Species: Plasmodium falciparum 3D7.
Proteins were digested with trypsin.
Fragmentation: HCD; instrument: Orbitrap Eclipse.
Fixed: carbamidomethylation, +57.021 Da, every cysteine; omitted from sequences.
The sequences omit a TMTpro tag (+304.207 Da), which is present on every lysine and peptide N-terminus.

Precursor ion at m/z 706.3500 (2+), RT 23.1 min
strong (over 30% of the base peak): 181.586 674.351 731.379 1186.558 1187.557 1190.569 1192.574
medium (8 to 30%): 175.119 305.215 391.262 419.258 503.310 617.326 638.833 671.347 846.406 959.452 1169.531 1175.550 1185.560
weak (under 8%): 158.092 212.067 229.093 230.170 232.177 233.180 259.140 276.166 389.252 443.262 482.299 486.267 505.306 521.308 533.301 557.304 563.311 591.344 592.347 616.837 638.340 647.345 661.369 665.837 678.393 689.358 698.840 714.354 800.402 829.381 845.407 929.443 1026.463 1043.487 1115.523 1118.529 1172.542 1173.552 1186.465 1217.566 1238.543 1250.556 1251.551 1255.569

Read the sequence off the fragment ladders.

Since the precursor at m/z 706.3500 has charge 2+, its neutral mass is 1410.685 Da.

y ladder (C-terminus first), start = water + proton (19.018):
y1 175.119: +156.101 = R
y2 276.166: +101.047 = T
y3 389.252: +113.086 = L/I
y 731.379: +342.127 = residues not identified by this step
y 846.406: +115.027 = D
What remains between the final y ion and the whole peptide (MH+)? 565.29 = maybe C(+57.02) + T, or M(+15.99) + N, after taking off the terminal +304.21; order not shown

Reading, N- to C-terminus: [gap 565.29]D[gap 342.127]LTR (unresolved stretches are given as masses). Each L may be isoleucine.

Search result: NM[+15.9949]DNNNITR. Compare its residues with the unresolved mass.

565.29 = [+304.2071]-NM[+15.9949] (calculated 565.285)
342.127 = NNN (calculated 342.129)
The whole peptide comes to 1410.685 Da, against 1410.685 measured.

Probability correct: 0.99
Fragment ions: 674.351 precursor-CH4SO 2+, 731.379 y6, 175.119 y1, 419.258 b1, 391.262 a1, 846.406 y7, 305.215 intact tag, 959.452 b6-CH4SO, 259.140 y2-NH3, 1118.529 b7-H2O, 929.443 y8-CH4SO, 714.354 y6-NH3, 389.252 y3, 158.092 y1-NH3, 845.407 b5-CH4SO, 486.267 y4-NH3, 829.381 y7-NH3, 276.166 y2